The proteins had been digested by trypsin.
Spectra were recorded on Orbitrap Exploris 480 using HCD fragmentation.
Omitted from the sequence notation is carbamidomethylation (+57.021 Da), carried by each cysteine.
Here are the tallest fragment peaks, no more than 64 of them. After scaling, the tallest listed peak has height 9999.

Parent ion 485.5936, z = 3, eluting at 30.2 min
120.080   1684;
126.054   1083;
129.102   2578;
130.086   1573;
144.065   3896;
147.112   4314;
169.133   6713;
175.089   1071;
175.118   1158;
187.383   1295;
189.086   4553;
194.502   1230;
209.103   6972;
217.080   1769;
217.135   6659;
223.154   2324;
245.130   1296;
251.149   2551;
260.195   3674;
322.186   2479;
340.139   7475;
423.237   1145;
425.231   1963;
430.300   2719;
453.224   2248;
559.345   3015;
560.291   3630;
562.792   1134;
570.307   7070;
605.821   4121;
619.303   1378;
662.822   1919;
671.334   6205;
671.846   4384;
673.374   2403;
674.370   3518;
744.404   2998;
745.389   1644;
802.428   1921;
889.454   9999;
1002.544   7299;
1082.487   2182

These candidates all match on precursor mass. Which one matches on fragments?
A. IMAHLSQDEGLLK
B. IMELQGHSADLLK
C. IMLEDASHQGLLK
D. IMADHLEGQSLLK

A; IMAHLSQDEGLLK. Count of matched b and y ions: 14 for A, 7 for B, 7 for C and 7 for D.

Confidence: secure, 99%
Explained peaks:
y1+: 147.112
y2+: 260.195
y4+: 430.300
y5+: 559.345
y6+: 674.370
y7+: 802.428
y8+: 889.454
y9+: 1002.544
y10++: 570.307
y11++: 605.821
y12++: 671.334
b2+: 245.130
b4+: 453.224
b10+: 1082.487
y1-H2O+: 129.102
y1-NH3+: 130.086
y12-NH3++: 662.822
a2+: 217.135
a4+: 425.231
int. AH: 209.103
int. HL-CO: 223.154
int. HL: 251.149
int. AHL: 322.186
int. MAH: 340.139